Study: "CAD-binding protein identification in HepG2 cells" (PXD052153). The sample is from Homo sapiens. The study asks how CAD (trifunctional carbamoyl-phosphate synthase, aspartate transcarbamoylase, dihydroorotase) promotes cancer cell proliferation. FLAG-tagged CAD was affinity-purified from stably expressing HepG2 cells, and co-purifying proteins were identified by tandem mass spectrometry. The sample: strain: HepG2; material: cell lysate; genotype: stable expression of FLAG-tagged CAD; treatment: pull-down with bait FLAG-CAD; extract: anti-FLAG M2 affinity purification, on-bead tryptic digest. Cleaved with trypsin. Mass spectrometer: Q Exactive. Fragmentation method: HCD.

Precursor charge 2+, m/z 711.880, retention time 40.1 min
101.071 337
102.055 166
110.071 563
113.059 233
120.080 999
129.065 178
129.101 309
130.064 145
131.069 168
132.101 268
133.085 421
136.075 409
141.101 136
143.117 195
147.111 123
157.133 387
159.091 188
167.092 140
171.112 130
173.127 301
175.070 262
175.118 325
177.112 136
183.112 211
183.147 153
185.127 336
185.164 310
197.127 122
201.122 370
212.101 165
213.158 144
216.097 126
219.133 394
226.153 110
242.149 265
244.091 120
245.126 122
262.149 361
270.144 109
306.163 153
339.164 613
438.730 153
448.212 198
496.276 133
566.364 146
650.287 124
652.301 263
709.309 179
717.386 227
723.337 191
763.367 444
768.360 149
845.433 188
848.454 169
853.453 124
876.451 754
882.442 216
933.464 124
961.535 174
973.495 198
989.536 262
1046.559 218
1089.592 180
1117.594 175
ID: YRSDGALLLGASSL
Match confidence: high
Other contenders: none close
PTMs: none
Chemical formula: C62H103N17O21
Theoretical neutral mass: 1421.7514 Da
Precursor neutral mass: 1421.745 Da
Cleavage: one end was not made by the enzyme
Residues whose order the peaks leave open: Y1-A6
Fragment matches:
101.071 337 ?
102.055 166 ?
110.071 563 ?
113.059 233 ?
120.080 999 ?
129.065 178 ?
129.101 309 ?
130.064 145 ?
131.069 168 ?
132.101 268 y1
133.085 421 ?
136.075 409 Y immonium
141.101 136 ?
143.117 195 ?
147.111 123 ?
157.133 387 ?
159.091 188 ?
167.092 140 ?
171.112 130 ?
173.127 301 ?
175.070 262 ?
175.118 325 ?
177.112 136 ?
183.112 211 ?
183.147 153 ?
185.127 336 ?
185.164 310 ?
197.127 122 ?
201.122 370 y2-H2O
212.101 165 ?
213.158 144 ?
216.097 126 int. GAS
219.133 394 y2
226.153 110 ?
242.149 265 int. GAL
244.091 120 int. DGA
245.126 122 ?
262.149 361 ?
270.144 109 ?
306.163 153 y3
339.164 613 ?
438.730 153 b8^2
448.212 198 ?
496.276 133 ?
566.364 146 ?
650.287 124 b6
652.301 263 ?
709.309 179 ?
717.386 227 ?
723.337 191 ?
763.367 444 b7
768.360 149 ?
845.433 188 ?
848.454 169 a8
853.453 124 ?
876.451 754 b8
882.442 216 ?
933.464 124 ?
961.535 174 a9
973.495 198 ?
989.536 262 b9
1046.559 218 b10
1089.592 180 a11
1117.594 175 b11